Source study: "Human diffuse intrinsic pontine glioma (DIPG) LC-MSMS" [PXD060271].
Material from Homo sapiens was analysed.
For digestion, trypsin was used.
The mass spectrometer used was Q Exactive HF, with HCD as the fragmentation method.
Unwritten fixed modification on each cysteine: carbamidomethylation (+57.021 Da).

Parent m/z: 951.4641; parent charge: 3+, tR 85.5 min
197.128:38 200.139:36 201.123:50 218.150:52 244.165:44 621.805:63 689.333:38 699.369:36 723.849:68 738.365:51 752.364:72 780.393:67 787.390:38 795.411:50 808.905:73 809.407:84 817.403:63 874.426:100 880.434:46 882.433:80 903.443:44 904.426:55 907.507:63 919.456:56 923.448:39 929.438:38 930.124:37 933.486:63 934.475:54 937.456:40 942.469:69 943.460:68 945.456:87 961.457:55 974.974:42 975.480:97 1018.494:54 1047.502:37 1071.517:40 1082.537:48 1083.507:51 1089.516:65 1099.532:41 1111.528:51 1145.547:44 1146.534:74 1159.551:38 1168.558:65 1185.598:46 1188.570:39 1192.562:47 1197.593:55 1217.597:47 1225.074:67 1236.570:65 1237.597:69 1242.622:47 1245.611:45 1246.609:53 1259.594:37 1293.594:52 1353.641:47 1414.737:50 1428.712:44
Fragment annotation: none
Leading candidate: no confident match
Neutral mass: 2851.370 Da